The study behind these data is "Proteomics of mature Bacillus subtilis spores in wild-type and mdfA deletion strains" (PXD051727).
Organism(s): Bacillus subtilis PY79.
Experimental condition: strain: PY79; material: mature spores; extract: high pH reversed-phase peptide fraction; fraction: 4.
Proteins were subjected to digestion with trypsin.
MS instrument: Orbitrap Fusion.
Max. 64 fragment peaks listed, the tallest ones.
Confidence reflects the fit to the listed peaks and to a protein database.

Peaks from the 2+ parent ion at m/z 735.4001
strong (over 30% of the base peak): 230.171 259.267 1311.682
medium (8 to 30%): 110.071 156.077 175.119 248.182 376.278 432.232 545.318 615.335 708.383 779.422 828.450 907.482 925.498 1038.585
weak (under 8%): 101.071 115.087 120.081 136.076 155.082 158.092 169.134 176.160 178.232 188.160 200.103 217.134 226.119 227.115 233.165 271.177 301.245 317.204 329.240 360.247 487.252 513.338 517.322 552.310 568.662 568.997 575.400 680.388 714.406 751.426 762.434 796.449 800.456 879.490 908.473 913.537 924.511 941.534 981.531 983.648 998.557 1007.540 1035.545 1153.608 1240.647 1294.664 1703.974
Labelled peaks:
| m/z | ion |
|---|---|
| 101.07 | imm. Q |
| 120.08 | imm. F |
| 136.08 | imm. Y |
| 158.09 | y1-NH3+ |
| 175.12 | y1+ |
| 230.17 | tag ion |
| 271.18 | y2-NH3+ |
| 317.20 | b1+ |
| 432.23 | b2+ |
| 517.32 | a3+ |
| 545.32 | b3+ |
| 680.39 | a4+ |
| 708.38 | b4+ |
| 751.43 | a5+ |
| 762.43 | y6+ |
| 779.42 | b5+ |
| 879.49 | a6+ |
| 907.48 | b6+ |
| 908.47 | y7-NH3+ |
| 925.50 | y7+ |
| 1007.54 | a7+ |
| 1035.55 | b7+ |
| 1038.59 | y8+ |
| 1153.61 | y9+ |
Sequences that fit:
1. [TMT6plex]-SDIYAQQFLR (prob. 99%)
PTMs: a TMT 6/10/11-plex tag on the N-terminus; Elemental formula: C64[13C]4H105N16[15N]O19; Calculated monoisotopic mass: 1468.7877 Da; Error: -1.4 ppm; Bond coverage: 8 of 9; Specificity: one end was not made by the enzyme; Residues the ladder does not order: F8-L9